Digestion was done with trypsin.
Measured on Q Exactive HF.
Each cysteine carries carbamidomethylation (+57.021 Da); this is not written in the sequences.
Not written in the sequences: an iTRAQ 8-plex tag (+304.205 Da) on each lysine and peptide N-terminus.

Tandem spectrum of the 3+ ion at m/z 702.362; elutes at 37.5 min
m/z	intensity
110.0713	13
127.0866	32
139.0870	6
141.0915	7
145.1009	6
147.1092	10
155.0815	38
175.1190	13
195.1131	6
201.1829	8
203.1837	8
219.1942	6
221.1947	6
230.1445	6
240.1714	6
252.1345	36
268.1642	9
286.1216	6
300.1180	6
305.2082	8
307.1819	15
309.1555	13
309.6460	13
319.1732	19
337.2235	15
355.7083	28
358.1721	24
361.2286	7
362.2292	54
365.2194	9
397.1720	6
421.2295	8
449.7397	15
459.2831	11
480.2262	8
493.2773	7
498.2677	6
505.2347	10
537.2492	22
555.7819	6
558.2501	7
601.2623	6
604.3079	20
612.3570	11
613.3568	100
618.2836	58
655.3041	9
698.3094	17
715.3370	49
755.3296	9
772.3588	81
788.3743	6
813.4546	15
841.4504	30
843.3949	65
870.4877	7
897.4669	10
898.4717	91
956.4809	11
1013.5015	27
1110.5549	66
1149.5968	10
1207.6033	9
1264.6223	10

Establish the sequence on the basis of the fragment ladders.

The neutral mass is 2104.064 Da for the 3+ precursor at m/z 702.362.

y series, C-terminal end first, starting from the mass of water plus a proton (19.018):
y1 175.1190: +156.1012 = R
y3 319.1732: +144.0542 = a gap that fits G + S (order open)
y 505.2347: +186.0615 = a gap that fits W, or A + D, or E + G (order open)
y 618.2836: +113.0489 = P(+15.99)
y 715.3370: +97.0534 = P
y 772.3588: +57.0218 = G
y 843.3949: +71.0361 = A
y 956.4809: +113.0860 = L/I
y 1013.5015: +57.0206 = G
y 1110.5549: +97.0534 = P
y 1207.6033: +97.0484 = P
y 1264.6223: +57.0190 = G
Taking the last y ion from MH+ leaves 840.45 = residues left unassigned

Reading the b ions from the N-terminus, with a proton (1.007) as the start:
b1 362.2292: +361.2219 = G with the terminal +304.21
b2 459.2831: +97.0539 = P
b4 613.3568: +154.0737 = a gap that fits G + P (order open)
b6 841.4504: +228.0936 = a gap that fits D + L/I, or E + V, or M + P, or N + N (order open)
b7 898.4717: +57.0213 = G
b 1149.5968: +251.1251 = residues left unassigned

These steps get as far as GP[gap 154.0737][gap 228.0936]GPPGLAGPP(ox)[gap 186.0615][gap 144.0542]R, leaving the gaps open. Leu and Ile weigh the same, so both are written L.

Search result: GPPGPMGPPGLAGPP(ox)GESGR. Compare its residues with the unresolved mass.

The gap of 154.0737 is PG, calculated 154.074.
The gap of 228.0936 is PM, calculated 228.093.
The gap of 186.0615 is GE, calculated 186.064.
The gap of 144.0542 is SG, calculated 144.053.
Whole peptide: calculated 2104.068 Da, measured 2104.064.

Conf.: highly likely, 90%
Peak assignments:
613.3568	b4
898.4717	b7
772.3588	y8
1110.5549	y12
843.3949	y9
618.2836	y6
362.2292	b1
715.3370	y7
155.0815	internal-PG
252.1345	internal-PPG
127.0866	internal-PG-CO
841.4504	b6
1013.5015	y11
358.1721	y7²⁺
537.2492	internal-PPGPMG
604.3079	y13²⁺
319.1732	y3
698.3094	y7-NH3
813.4546	a6
175.1190	y1
309.1555	internal-GPPG
309.6460	y6²⁺
459.2831	b2
956.4809	y10
1149.5968	b10
505.2347	y5
1264.6223	y14
755.3296	y8-NH3
268.1642	internal-PGL
365.2194	internal-PPGL
1207.6033	y13
480.2262	internal-PPGPM
493.2773	internal-PPGLAG
397.1720	internal-PP(ox)GE
555.7819	y12²⁺
286.1216	internal-GPM
300.1180	internal-P(ox)GE
195.1131	internal-PP
601.2623	y6-NH3